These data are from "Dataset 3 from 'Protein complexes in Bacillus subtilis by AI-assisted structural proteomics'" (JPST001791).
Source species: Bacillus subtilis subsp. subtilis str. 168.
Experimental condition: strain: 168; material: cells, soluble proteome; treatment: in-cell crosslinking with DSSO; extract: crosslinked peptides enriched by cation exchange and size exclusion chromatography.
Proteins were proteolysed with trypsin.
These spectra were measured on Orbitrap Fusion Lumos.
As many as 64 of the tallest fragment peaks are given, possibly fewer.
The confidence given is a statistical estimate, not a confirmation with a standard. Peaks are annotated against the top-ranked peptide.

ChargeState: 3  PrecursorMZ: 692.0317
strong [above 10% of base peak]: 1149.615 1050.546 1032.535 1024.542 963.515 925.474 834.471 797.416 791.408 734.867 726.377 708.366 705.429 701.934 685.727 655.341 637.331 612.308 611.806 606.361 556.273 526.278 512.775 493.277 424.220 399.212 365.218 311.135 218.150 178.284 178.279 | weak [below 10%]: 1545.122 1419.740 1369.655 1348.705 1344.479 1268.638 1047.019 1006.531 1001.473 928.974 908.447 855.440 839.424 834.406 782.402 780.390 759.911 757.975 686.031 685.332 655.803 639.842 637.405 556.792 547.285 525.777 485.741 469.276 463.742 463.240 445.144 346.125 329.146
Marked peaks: y2 at 218.150, b3-H2O at 311.135, b3 at 329.146, SEE internal at 346.125, y3 at 365.218, b4-H2O at 424.220, y4 at 493.277, y9++ at 525.777, b5 at 556.273, y5 at 606.361, b6-H2O at 637.331, b6 at 655.341, precursor-H2O+++ at 686.031, y6 at 705.429, b7-H2O at 708.366, b7 at 726.377, y14++ at 759.911, b8-NH3 at 780.390, b8 at 797.416, y7 at 834.471, b9-NH3 at 908.447, b9 at 925.474, y8 at 963.515, b10-H2O at 1006.531, b10 at 1024.542, y9-H2O at 1032.535, y9 at 1050.546, y10 at 1149.615, y12 at 1348.705, b13 at 1369.655, y13 at 1419.740
Potential peptides:
1. EAQLNVAAQVSEEVLQFAK, 99%
Theoretical neutral mass: 2073.0742 Da
Mass error: -0.5 ppm
Backbone bonds with an ion: 14 of 18
Precursor neutral mass: 2073.073 Da